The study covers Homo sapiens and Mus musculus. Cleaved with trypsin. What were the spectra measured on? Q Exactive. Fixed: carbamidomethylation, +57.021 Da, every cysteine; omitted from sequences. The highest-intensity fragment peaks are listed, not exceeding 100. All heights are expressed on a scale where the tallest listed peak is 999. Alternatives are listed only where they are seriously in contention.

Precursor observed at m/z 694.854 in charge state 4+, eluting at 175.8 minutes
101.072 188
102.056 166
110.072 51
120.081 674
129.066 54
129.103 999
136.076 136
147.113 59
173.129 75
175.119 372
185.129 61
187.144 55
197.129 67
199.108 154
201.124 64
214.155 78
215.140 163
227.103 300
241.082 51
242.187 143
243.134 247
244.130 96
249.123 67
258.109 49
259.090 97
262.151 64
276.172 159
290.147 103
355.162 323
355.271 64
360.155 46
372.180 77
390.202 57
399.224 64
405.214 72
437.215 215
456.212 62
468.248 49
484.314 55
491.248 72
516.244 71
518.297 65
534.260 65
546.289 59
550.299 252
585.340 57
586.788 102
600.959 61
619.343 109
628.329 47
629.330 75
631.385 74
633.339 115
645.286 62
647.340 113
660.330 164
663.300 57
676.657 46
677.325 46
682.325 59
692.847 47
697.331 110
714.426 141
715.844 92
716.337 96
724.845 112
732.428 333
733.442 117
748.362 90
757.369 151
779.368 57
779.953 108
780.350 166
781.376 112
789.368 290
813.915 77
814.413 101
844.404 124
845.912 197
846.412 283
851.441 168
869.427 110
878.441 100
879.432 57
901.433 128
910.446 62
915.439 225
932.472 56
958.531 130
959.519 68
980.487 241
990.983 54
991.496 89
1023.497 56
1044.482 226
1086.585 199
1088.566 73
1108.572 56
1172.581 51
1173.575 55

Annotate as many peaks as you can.
| m/z | ion |
|---|---|
| 101.072 | imm Q |
| 102.056 | imm E |
| 120.081 | imm F |
| 175.119 | y(1) |
| 242.187 | b(2) |
| 290.147 | y(2) |
| 355.162 | int. PEQ |
| 355.271 | b(3) |
| 372.180 | int. IEE |
| 390.202 | int. IEF |
| 405.214 | int. EFK |
| 437.215 | y(3) |
| 456.212 | int. TPEQ |
| 468.248 | int. PEQI |
| 484.314 | b(4) |
| 491.248 | int. IEFT |
| 518.297 | int. KIEF |
| 534.260 | int. EEFK |
| 550.299 | y(4) |
| 586.788 | y(9)++ |
| 628.329 | y(10)-CH4SO++ |
| 631.385 | b(5) |
| 633.339 | y(5)-CH4SO |
| 660.330 | y(10)++ |
| 682.325 | y(16)+++ |
| 692.847 | y(11)-CH4SO++ |
| 697.331 | y(5) |
| 714.426 | b(6)-H2O |
| 715.844 | y(11)-H2O++ |
| 716.337 | y(11)-NH3++ |
| 724.845 | y(11)++ |
| 732.428 | b(6) |
| 757.369 | y(12)-CH4SO++ |
| 789.368 | y(12)++ |
| 813.915 | y(13)-CH4SO++ |
| 814.413 | y(13)-CH4SO++ isotope |
| 844.404 | y(6) |
| 845.912 | y(13)++ |
| 846.412 | y(13)++ isotope |
| 851.441 | y(7)-CH4SO |
| 901.433 | y(14)-NH3++ |
| 915.439 | y(7) |
| 958.531 | b(8) |
| 980.487 | y(8)-CH4SO |
| 1044.482 | y(8) |
| 1086.585 | b(9) |
| 1172.581 | y(9) |
| 1173.575 | y(9) isotope |

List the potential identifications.
IKIEFTPEQIEEFKEAFM[Oxidation]LFDR
Confidence in the match: secure

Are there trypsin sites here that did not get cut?
After K2 and K14; 2 in total.

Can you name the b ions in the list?
b2, b3, b4, b5, b6, b8 and b9.